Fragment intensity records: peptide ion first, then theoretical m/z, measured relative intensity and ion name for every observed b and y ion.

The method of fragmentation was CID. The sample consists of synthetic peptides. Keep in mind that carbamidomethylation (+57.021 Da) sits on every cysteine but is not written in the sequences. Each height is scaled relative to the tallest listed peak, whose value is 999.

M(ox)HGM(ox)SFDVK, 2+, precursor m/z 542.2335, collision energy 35
246.181 603 y2
285.102 207 b2
342.123 17 b3
361.208 34 y3
468.716 69 y8++
489.158 52 b4
508.277 17 y4
595.309 34 y5
723.259 17 b6
742.344 34 y6
799.365 465 y7
838.286 999 b7
936.424 34 y8
937.354 155 b8

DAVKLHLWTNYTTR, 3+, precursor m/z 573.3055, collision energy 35
175.119 20 y1
187.071 110 b2
270.642 10 y4++
276.167 30 y2
286.140 60 b3
332.692 70 b6++
377.214 160 y3
378.188 20 y6++
389.235 230 b7++
414.235 20 b4
471.227 150 y7++
482.274 270 b8++
527.319 120 b5
532.798 170 b9++
540.278 230 y4
589.819 20 b10++
596.299 80 y9++
652.841 160 y10++
654.321 450 y5
664.378 529 b6
671.351 40 b11++
716.888 450 y11++
721.875 20 b12++
755.368 999 y6
766.423 420 y12++
777.462 380 b7
941.448 410 y7
963.541 30 b8
1054.532 50 y8

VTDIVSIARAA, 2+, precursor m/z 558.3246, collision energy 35
161.092 60 y2
201.123 80 b2
316.150 110 b3
317.193 230 y3
344.211 20 y7++
388.230 639 y4
400.753 200 y8++
429.234 240 b4
458.267 120 y9++
478.282 659 b9++
501.314 220 y5
508.790 100 y10++
513.801 999 b10++
528.303 470 b5
588.346 500 y6
615.335 130 b6
687.415 380 y7
728.419 130 b7
799.456 80 b8
800.499 40 y8
915.526 90 y9
955.557 390 b9

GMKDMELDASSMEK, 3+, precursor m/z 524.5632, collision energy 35
159.086 20 b3++
189.069 40 b2
247.618 10 y4++
276.155 50 y2
282.119 20 b5++
291.134 20 y5++
317.164 70 b3
326.652 60 y6++
346.641 140 b6++
384.166 330 y7++
403.183 659 b7++
407.196 100 y3
432.191 190 b4
440.708 480 y8++
460.696 889 b8++
494.228 420 y4
496.215 999 b9++
505.229 410 y9++
539.731 150 b10++
563.232 110 b5
570.749 20 y10++
581.260 829 y5
583.247 130 b11++
628.263 40 y11++
648.767 70 b12++
652.297 599 y6
692.274 969 b6
713.288 200 b13++
757.830 40 y13++
767.324 899 y7
805.358 260 b7
880.408 90 y8
920.385 100 b8
991.422 10 b9

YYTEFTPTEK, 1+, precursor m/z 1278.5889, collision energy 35
377.203 30 y3
428.182 20 b3
474.256 999 y4
557.224 110 b4
575.304 280 y5
704.293 140 b5
722.372 320 y6
805.340 110 b6
851.415 140 y7
902.393 30 b7
952.462 370 y8
1003.441 30 b8
1115.526 70 y9
1132.483 150 b9

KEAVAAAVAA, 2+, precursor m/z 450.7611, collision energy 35
161.092 110 y2
260.160 30 y3
321.184 10 b7++
331.198 30 y4
370.719 280 b8++
402.235 30 y5
406.237 999 b9++
428.250 60 b4
473.272 20 y6
499.287 30 b5
570.325 60 b6
641.362 100 b7
740.430 400 b8
811.467 30 b9

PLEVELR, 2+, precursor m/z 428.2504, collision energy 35
175.119 30 y1
211.144 240 b2
288.203 270 y2
340.187 170 b3
379.724 10 y6++
417.246 100 y3
439.255 40 b4
516.314 290 y4
568.298 120 b5
645.357 999 y5
681.382 10 b6
758.441 210 y6

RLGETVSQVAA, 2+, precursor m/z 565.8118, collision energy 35
260.160 20 y3
328.690 30 b6++
436.235 40 b8++
456.257 30 b4
475.251 50 y5
485.769 490 b9++
521.288 999 b10++
557.304 70 b5
574.320 10 y6
656.373 90 b6
743.405 20 b7
871.463 100 b8
970.532 170 b9

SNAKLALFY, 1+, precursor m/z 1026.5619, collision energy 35
401.214 30 b4
513.271 20 y4
514.298 140 b5
585.336 190 b6
626.355 20 y5
698.420 549 b7
754.450 40 y6
825.487 40 y7
845.488 999 b8